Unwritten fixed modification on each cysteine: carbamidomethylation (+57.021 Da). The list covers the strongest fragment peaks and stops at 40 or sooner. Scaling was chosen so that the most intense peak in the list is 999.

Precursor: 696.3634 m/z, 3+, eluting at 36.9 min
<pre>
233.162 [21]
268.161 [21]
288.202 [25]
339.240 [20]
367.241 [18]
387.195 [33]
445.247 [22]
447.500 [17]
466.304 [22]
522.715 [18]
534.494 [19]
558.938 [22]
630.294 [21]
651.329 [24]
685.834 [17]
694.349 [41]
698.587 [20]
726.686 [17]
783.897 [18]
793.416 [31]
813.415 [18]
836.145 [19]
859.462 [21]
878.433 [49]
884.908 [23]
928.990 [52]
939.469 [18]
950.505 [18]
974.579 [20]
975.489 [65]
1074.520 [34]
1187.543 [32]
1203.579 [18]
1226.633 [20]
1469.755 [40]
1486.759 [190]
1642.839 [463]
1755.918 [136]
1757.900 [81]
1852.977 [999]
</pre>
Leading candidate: YAPIGVVSPLDRETGDELR (99%)
Chemical formula: C91H147N25O31; Monoisotopic mass: 2086.0695 Da; Error: -0.5 ppm; Cleavages seen: 9 of 18; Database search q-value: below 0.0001; Source protein: UDP-N-acetylglucosamine 4,6-dehydratase/UDP-D-quinovosamine 4-dehydrogenase (CCNA_03316, A0A0H3CEK5); Protein positions: 167-185; Protein's organism: Caulobacter vibrioides
Ions assigned: 288.202 [y2] | 975.489 [y8] | 1203.579 [y10] | 694.349 [y12(2+)] | 1486.759 [y13] | 793.416 [y14(2+)] | 1642.839 [y15] | 1755.918 [y16] | 1852.977 [y17] | 445.247 [b4] | 685.834 [y12-NH3(2+)] | 813.415 [y15-NH3(2+)] | 466.304 [internal PIGVV]

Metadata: Source organism: Caulobacter vibrioides NA1000. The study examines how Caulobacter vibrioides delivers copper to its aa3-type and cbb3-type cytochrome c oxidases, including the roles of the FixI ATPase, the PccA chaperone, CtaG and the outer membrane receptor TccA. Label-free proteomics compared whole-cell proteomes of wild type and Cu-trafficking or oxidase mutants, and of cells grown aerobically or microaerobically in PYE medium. Sample conditions: strain: NA1000; material: whole cells. The protease used was trypsin. Recorded on timsTOF Pro.